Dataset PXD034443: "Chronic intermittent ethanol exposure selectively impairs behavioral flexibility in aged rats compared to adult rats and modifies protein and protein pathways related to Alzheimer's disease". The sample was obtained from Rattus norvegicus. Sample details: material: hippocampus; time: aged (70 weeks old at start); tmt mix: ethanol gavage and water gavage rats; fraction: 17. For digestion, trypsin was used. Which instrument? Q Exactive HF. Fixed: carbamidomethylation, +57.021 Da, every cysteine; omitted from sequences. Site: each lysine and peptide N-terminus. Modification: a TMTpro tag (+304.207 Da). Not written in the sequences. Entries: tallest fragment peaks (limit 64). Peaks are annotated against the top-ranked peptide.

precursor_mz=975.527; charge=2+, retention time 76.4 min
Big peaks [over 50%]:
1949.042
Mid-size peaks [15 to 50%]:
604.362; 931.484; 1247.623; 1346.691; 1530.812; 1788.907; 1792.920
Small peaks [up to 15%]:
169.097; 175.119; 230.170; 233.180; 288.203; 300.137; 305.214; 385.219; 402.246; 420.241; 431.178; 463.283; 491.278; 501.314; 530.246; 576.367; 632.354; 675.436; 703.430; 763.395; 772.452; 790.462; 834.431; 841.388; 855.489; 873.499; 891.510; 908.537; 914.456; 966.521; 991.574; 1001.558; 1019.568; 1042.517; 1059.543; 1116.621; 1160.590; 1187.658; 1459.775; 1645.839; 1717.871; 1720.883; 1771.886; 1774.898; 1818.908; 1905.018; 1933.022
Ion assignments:
175.119: y1
288.203: y2
402.246: y3
501.314: y4
632.354: y5
763.395: y6
834.431: y7
931.484: y8
1059.543: y9
1160.590: y10
1247.623: y11
1346.691: y12
1459.775: y13
1530.812: y14
420.241: b1
491.278: b2
604.362: b3
703.430: b4
790.462: b5
891.510: b6
1019.568: b7
1116.621: b8
1187.658: b9
385.219: y3-NH3
914.456: y8-NH3
1042.517: y9-NH3
772.452: b5-H2O
873.499: b6-H2O
1001.558: b7-H2O
463.283: a2
576.367: a3
675.436: a4
991.574: a7
966.521: p-H2O++
169.097: int. PA
300.137: int. PAM
431.178: int. PAMM
530.246: int. PAMMV
305.214: whole tag
Assignment: DAIVSTQPAMMVNLR
Estimated probability: 99%
PTMs: only the fixed ones | Formula: C77[13C]7H145N21[15N]2O25S2 | Monoisotopic mass: 1949.0399 Da | Share of listed intensity explained: 50% | Bonds covered: 14 of 14 | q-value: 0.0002 | Protein: C2CD2-like (C2cd2l, F7EUW3) | Location: 244-258 | Order taken from the database: none